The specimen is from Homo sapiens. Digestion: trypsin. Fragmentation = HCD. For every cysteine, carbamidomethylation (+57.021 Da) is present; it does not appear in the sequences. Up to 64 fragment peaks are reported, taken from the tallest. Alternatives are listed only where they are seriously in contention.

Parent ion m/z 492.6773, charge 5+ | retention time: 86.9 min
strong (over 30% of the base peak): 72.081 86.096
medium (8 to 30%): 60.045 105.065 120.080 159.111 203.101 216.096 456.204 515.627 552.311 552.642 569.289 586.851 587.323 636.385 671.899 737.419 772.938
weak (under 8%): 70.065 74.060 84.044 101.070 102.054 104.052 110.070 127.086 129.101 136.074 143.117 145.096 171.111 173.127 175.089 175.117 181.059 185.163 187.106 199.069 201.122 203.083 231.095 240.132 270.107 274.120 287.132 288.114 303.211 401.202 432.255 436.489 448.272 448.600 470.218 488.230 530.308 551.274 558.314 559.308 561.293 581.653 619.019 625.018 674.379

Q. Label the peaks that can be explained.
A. 60.045 is imm(S), 72.081 is imm(V), 74.060 is a1, 84.044 is imm(E-H2O), 86.096 is imm(L/I), 101.070 is imm(Q), 102.054 is imm(E), 104.052 is imm(M), 143.117 is GL-CO internal, 159.111 is SV-CO internal, 171.111 is GL internal, 173.127 is LS-CO internal, 175.089 is AM-CO internal, 175.117 is y1, 187.106 is SV internal, 201.122 is LS internal, 203.083 is AM internal, 203.101 is a2, 216.096 is SQ internal, 231.095 is b2, 270.107 is b3-H2O, 274.120 is AMA internal, 287.132 is SQA internal, 288.114 is b3, 303.211 is y2, 401.202 is b4, 432.255 is y3, 448.272 is y11³⁺, 470.218 is b5-H2O, 488.230 is b5, 515.627 is y13³⁺, 530.308 is y8²⁺, 558.314 is y14³⁺, 561.293 is y4, 569.289 is b6-H2O, 586.851 is y9²⁺, 587.323 is y15³⁺, 625.018 is y16³⁺, 636.385 is y10²⁺, 671.899 is y11²⁺, 674.379 is y5, 737.419 is y12²⁺, 772.938 is y13²⁺

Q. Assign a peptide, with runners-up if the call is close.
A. TEGLSVLSQAMAVIKEKIEEKR, probability 0.99

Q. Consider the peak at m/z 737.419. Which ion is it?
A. Peak m/z 737.419 -> y12²⁺: the last 12 residues (MAVIKEKIEEKR), charge 2+.

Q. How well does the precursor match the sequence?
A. The m/z calculates to 492.6766, so the error is +1.5 ppm.

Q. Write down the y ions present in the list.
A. y1, y2, y3, y4, y5, y8, y9, y10, y11, y12, y13, y14, y15 and y16.

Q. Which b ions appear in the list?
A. b2, b3, b4 and b5.